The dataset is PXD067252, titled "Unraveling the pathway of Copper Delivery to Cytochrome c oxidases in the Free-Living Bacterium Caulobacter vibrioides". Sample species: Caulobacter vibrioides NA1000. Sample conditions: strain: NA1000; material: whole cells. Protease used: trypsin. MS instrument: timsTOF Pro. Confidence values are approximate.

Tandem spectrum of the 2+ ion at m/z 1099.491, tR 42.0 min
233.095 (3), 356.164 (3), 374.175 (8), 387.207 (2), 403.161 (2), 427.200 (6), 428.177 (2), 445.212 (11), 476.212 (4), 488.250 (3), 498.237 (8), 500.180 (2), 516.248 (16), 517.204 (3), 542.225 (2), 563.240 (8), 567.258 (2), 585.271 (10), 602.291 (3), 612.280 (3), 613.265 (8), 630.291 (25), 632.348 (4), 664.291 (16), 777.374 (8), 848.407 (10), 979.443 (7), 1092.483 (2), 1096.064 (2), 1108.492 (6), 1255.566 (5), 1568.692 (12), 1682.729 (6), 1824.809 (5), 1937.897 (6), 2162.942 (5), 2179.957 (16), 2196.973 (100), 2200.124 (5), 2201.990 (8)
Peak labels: y4 = 476.212, y5 = 563.240, y6 = 664.291, y7 = 777.374, y8 = 848.407, y9 = 979.443, y10 = 1108.492, y11 = 1255.566, y14 = 1568.692, y15 = 1682.729, y17 = 1824.809, y18 = 1937.897, b3 = 374.175, b4 = 445.212, b5 = 516.248, b6 = 630.291, b3-H2O = 356.164, b4-H2O = 427.200, b5-H2O = 498.237, b6-H2O = 612.280, b6-NH3 = 613.265, a2 = 233.095, int MLAA = 387.207, int NPDT = 428.177
Leading candidate: EMLAANPDTFEMALTSDDAR
Match confidence: 99%
Elemental formula: C91H144N24O35S2
Theoretical neutral mass: 2196.9667 Da
Matched intensity: 52%
Cleavages seen: 13 of 19
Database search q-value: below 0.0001
Source protein: Microsomal dipeptidase (CCNA_02832, A0A0H3CAT8)
Protein positions: 130-149
Species: Caulobacter vibrioides
Neutral mass: 2196.967 Da
Order not shown by the fragments: E1-M2, P7-T9, D17-R20